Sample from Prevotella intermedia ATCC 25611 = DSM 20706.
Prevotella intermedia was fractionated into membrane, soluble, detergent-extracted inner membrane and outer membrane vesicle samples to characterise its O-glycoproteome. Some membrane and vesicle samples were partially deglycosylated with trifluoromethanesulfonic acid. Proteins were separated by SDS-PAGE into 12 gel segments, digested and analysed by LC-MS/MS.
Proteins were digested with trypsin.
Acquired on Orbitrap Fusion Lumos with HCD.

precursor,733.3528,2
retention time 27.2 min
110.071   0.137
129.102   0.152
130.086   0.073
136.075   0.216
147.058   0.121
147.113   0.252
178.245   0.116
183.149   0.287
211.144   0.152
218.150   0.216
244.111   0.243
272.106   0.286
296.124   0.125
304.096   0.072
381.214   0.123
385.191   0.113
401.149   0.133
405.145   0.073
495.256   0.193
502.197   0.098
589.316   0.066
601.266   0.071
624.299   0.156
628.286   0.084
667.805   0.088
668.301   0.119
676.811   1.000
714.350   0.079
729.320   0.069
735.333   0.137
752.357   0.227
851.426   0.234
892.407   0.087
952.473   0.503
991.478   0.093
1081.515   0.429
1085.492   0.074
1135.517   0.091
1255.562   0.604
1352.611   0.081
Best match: LPC(+71.04)ETVQENYAK (fairly confident)
Calculated monoisotopic mass: 1464.6919 Da
Precursor error: -0.6 ppm
Bond coverage: 11 of 11
Observed mass: 1464.691 Da
Order not shown by the fragments: none
Interpreted peaks:
129.102  y1-H2O
130.086  y1-NH3
136.075  immonium Y
147.113  y1
183.149  a2
211.144  b2
218.150  y2
244.111  internal PC(+71.04)-CO
272.106  internal PC(+71.04)
304.096  internal C(+71.04)E
381.214  y3
385.191  b3
401.149  internal PC(+71.04)E
405.145  internal C(+71.04)ET
495.256  y4
502.197  internal PC(+71.04)ET
601.266  internal PC(+71.04)ETV
624.299  y5
628.286  y10++
667.805  y11-H2O++
668.301  y11-NH3++
676.811  y11++
714.350  b6
729.320  internal PC(+71.04)ETVQ
735.333  y6-NH3
752.357  y6
851.426  y7
952.473  y8
1081.515  y9
1085.492  b9
1255.562  y10
1352.611  y11